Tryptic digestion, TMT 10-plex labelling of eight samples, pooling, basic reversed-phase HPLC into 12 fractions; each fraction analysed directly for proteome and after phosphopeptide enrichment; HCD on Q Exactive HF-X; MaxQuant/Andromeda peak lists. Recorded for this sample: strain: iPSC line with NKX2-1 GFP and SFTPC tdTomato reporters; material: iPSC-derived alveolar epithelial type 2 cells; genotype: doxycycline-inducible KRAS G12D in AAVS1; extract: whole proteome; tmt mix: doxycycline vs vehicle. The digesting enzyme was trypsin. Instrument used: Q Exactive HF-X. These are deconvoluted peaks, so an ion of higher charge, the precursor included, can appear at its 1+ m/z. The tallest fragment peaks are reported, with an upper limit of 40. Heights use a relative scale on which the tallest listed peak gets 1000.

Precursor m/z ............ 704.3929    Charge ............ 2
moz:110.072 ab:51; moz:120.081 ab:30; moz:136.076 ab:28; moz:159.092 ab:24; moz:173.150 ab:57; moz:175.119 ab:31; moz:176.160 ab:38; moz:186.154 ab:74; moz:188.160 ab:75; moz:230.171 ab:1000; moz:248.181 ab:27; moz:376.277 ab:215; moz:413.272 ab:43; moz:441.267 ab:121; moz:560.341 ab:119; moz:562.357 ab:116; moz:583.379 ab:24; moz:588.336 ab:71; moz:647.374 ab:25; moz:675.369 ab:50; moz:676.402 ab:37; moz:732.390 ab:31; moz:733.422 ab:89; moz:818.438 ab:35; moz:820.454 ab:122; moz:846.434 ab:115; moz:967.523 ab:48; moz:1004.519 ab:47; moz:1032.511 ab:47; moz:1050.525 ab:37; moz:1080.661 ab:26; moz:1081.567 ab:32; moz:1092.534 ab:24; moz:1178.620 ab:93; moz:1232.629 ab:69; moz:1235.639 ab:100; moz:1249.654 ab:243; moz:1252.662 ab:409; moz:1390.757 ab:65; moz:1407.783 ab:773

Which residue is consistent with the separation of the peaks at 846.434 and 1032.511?
The observed gap, 186.077, agrees with the residue mass of tryptophan (W), 186.079.

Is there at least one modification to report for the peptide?
Yes - a TMT 6/10/11-plex tag on the N-terminus and a TMT 6/10/11-plex tag on K8.

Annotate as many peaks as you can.
intact tag (230.171), parent (1407.783), y1 (376.277), y5 (820.454), b2 (441.267), a3 (560.341), y2 (562.357), b6 (846.434), y4 (733.422), b3 (588.336), b4 (675.369), y6 (967.523), b7 (1032.511), a7 (1004.519), a2 (413.272), y3 (676.402), a6 (818.438), y7 (1081.567), b5 (732.390), imm F (120.081), a4 (647.374), imm W (159.092)

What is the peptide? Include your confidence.
(tmt)-PNFSGNWK(tmt) (confidence 0.99)

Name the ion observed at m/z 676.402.
The peak at m/z 676.402 is the ion y3, which here means the last 3 residues (NWK), charge 1+.

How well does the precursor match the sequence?
Theory gives m/z 704.3929; the error is then 0.0 ppm.

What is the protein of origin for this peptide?
Cellular retinoic acid-binding protein 2 (CRABP2, P29373), residues 2 to 9.